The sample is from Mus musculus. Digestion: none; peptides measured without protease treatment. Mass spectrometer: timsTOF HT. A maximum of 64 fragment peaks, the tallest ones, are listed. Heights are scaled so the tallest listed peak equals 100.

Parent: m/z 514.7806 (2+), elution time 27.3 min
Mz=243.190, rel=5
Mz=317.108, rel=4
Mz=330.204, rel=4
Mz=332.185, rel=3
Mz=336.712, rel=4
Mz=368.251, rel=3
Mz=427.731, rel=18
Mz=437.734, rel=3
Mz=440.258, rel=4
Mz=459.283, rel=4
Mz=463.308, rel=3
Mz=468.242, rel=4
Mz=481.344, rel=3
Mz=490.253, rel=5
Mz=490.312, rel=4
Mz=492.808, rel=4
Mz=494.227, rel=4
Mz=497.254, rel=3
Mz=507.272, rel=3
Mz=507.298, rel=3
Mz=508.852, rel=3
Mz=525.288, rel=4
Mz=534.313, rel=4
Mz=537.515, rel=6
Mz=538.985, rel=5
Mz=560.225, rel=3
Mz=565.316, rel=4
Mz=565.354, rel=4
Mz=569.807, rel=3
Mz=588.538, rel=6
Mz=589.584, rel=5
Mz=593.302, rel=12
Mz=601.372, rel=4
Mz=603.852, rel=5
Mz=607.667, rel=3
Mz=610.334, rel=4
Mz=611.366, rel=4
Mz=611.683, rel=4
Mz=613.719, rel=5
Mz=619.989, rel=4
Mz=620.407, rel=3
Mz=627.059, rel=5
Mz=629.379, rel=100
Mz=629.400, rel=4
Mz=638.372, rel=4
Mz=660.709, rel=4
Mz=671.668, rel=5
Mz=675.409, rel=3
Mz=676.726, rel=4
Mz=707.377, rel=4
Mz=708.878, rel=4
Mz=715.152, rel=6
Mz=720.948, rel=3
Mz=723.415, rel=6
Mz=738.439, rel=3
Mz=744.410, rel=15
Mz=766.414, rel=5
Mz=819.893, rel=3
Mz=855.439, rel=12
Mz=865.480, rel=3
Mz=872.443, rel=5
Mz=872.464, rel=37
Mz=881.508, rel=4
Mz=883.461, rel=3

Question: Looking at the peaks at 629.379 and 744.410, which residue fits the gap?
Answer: The two peaks differ by 115.031; this matches aspartate (D), residue mass 115.027.

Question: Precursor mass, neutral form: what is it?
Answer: It is 1027.547 Da, since (m/z − 1.00728) × 2 gives that value.

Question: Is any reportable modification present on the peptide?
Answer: No, none.

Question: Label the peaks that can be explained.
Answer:
629.38,y5
872.46,y7
427.73,y7-18^2
744.41,y6
855.44,y7-17
766.41,b7
440.26,b8^2

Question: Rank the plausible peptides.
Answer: GVQDPRILM (high, 99%)

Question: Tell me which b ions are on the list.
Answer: b7 and b8.

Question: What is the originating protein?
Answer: Membrane-associated progesterone receptor component 1 (Pgrmc1, O55022), residues 83 to 91.

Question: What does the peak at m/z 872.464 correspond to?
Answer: m/z 872.464: y7, the last 7 residues (QDPRILM), charge 1+.